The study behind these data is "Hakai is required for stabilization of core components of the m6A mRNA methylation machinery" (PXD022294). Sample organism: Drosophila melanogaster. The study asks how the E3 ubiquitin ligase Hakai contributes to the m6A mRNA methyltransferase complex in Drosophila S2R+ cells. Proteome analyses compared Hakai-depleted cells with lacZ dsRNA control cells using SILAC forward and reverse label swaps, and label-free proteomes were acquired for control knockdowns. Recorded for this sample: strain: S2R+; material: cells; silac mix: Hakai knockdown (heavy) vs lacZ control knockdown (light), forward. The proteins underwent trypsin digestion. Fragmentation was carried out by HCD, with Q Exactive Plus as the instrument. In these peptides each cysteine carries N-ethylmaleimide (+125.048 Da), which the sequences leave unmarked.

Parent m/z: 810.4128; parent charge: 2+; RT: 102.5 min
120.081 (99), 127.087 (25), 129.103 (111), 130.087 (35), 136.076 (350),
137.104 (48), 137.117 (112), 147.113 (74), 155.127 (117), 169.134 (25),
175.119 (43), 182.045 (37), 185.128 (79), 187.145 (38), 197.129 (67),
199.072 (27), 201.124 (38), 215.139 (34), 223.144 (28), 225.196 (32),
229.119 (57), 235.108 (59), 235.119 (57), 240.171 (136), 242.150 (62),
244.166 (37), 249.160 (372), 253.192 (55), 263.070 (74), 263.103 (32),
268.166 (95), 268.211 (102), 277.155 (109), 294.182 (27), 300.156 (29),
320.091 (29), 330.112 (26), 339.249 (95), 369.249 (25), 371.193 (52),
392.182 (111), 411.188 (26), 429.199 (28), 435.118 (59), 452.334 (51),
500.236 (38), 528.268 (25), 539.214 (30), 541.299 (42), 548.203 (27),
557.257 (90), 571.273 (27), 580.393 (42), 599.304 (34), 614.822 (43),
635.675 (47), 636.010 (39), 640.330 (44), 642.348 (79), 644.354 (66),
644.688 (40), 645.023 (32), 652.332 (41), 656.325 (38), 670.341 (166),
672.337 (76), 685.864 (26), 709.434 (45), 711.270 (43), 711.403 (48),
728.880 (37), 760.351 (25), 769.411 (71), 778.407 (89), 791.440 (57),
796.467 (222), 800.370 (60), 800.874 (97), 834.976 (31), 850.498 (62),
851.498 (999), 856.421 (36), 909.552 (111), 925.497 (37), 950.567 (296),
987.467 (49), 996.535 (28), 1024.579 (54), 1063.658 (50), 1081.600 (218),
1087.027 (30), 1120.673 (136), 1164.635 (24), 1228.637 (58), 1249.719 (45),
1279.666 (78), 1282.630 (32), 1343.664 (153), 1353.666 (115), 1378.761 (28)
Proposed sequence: YLDM(ox)GDISEQLALK(+8)
Confidence: very high
Chemical formula: C64[13C]6H114N14[15N]2O25S
Share of listed intensity explained: 38%
Source protein: N-acetylgalactosaminyltransferase 7 (Pgant7, Q8MV48)
Residues: 423-436
Species: Drosophila melanogaster
Stretches of unproven order: none
Assignments:
| m/z | ion |
|---|---|
| 136.076 | immonium Y |
| 137.117 | y1-H2O |
| 155.127 | y1 |
| 249.160 | a2 |
| 268.211 | y2 |
| 277.155 | b2 |
| 320.091 | internal DM(ox)G |
| 339.249 | y3 |
| 371.193 | internal EQL |
| 392.182 | b3 |
| 435.118 | internal DM(ox)GD |
| 452.334 | y4 |
| 539.214 | b4 |
| 541.299 | y10++ |
| 580.393 | y5 |
| 614.822 | y11++ |
| 672.337 | y12++ |
| 709.434 | y6 |
| 711.270 | b6 |
| 728.880 | y13++ |
| 760.351 | b7-CH4SO |
| 778.407 | precursor-CH4SO++ |
| 796.467 | y7 |
| 909.552 | y8 |
| 1024.579 | y9 |
| 1081.600 | y10 |
| 1164.635 | y11-CH4SO |
| 1228.637 | y11 |
| 1279.666 | y12-CH4SO |
| 1343.664 | y12 |